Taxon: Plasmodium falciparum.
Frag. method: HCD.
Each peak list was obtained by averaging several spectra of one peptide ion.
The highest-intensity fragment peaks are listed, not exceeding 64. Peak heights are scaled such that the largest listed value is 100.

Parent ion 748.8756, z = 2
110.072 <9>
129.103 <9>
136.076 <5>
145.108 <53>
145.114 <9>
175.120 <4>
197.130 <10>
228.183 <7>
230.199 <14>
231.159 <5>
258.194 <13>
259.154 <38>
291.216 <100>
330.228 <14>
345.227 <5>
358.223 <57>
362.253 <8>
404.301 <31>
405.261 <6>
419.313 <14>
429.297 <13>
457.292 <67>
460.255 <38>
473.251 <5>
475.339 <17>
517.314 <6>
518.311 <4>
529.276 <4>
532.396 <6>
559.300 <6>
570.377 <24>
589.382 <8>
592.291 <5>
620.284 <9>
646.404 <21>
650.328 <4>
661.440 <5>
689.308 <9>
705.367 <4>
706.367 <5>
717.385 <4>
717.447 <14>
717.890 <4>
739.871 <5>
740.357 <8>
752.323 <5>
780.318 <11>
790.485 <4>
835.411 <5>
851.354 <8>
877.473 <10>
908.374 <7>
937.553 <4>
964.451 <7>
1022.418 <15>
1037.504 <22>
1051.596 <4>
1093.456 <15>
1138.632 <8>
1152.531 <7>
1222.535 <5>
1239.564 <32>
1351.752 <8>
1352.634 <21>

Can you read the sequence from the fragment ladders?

Converting the precursor at m/z 748.8756 (2+) to neutral mass gives 1495.737 Da.

y fragments, read from the C-terminus, starting with one water and one proton (19.018):
y1 291.216: +272.198 = K(+144.10)
y2 404.301: +113.085 = L/I
y3 475.339: +71.038 = A
y4 589.382: +114.043 = N
y5 646.404: +57.022 = G
y6 717.447: +71.043 = A
y 877.473: +160.026 = a gap that fits C + G (order open)
y 1037.504: +160.031 = a gap that fits C + G (order open)
y 1152.531: +115.027 = D
y 1239.564: +87.033 = S
From the final y ion to the full peptide (MH+): 257.18 = L/I with the terminal +144.10

b ladder as read from the N-terminus, with a proton (1.007) as the base:
b1 258.194: +257.187 = L/I with the terminal +144.10
b2 345.227: +87.033 = S
b3 460.255: +115.028 = D
b 620.284: +160.029 = a gap that fits C + G (order open)
b 780.318: +160.034 = a gap that fits C + G (order open)
b 851.354: +71.036 = A
b 908.374: +57.020 = G
b 1022.418: +114.044 = N
b 1093.456: +71.038 = A
MH+ minus water minus the last b ion: 385.28 = a gap that fits K(+144.10) + L/I (order open)

Reading, N- to C-terminus: (+144.10)-LSD[gap 160.029][gap 160.034]AGNALK(+144.10) (unresolved stretches are given as masses). Read L as L or I.

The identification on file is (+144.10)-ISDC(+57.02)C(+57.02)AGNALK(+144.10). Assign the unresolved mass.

- C(+57.02): calculated 160.031, observed 160.029
- C(+57.02): calculated 160.031, observed 160.034
Calculated mass 1495.737 Da; observed 1495.737 Da.

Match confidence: 0.99
Marked peaks:
y1+	291.216
y2+	404.301
y3+	475.339
y4+	589.382
y5+	646.404
y6+	717.447
y7+	877.473
y8+	1037.504
y9+	1152.531
y10+	1239.564
b1+	258.194
b2+	345.227
b3+	460.255
b4+	620.284
b5+	780.318
b6+	851.354
b7+	908.374
b8+	1022.418
b9+	1093.456
y10-NH3+	1222.535
a1+	230.199
a4+	592.291
a5+	752.323
p-H2O++	739.871
whole tag	145.108